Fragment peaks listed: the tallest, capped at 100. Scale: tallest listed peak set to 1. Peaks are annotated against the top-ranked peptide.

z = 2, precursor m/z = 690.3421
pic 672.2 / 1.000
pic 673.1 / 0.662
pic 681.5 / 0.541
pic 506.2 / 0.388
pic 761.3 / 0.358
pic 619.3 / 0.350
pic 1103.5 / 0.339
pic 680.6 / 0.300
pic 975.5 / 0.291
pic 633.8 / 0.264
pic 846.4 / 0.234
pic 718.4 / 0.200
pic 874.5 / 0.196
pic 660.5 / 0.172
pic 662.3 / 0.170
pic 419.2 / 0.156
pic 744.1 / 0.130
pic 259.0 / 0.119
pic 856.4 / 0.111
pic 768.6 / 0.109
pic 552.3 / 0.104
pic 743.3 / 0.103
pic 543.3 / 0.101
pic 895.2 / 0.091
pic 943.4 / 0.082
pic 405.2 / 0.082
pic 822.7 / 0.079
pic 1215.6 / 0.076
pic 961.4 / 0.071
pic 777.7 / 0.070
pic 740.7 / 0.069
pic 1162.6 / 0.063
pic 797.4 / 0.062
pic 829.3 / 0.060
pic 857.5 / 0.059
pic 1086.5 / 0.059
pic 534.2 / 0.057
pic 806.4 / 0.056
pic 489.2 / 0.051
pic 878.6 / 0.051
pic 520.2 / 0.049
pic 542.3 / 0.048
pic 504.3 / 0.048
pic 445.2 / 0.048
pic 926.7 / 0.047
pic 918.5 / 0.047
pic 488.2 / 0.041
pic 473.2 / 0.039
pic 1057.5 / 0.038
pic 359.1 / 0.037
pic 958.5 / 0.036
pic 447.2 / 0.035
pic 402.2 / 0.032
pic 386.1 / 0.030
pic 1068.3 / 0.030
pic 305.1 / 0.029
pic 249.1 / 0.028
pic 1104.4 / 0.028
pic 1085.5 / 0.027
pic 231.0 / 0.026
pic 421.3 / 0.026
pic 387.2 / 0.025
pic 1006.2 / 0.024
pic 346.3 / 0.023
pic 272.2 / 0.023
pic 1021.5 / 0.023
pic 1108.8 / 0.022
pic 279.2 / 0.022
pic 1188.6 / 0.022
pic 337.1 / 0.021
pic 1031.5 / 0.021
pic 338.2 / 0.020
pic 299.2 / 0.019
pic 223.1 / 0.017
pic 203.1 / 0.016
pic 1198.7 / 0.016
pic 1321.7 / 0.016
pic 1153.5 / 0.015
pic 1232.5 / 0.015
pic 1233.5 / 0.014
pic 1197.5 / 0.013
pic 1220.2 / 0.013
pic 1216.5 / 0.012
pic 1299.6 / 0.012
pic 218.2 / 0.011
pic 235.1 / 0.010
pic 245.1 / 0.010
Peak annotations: 218.2 y2, 249.1 a2, 259.0 b2-H2O, 305.1 y3, 402.2 y4-NH3, 405.2 b3, 419.2 y4, 489.2 y5-NH3, 506.2 y5, 534.2 b4, 543.3 y10-H2O²⁺, 552.3 y10²⁺, 619.3 y6, 633.8 y11²⁺, 662.3 b5, 681.5 precursor-H2O²⁺, 718.4 y7, 743.3 b6-H2O, 761.3 b6, 829.3 y8-NH3, 846.4 y8, 856.4 b7-H2O, 874.5 b7, 943.4 b8-H2O, 958.5 y9-NH3, 961.4 b8, 975.5 y9, 1057.5 b9-H2O, 1085.5 y10-H2O, 1086.5 y10-NH3, 1103.5 y10, 1104.4 y10 M+1, 1162.6 b10, 1215.6 b11-H2O
Rank 1: (ac)-AYQEQVLSNSAK
Conf.: 0.80

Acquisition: Material from Arabidopsis thaliana was analysed. Protease used: trypsin. Run on LTQ Orbitrap Velos. Fragment masses are of low resolution, good to about 0.5 m/z.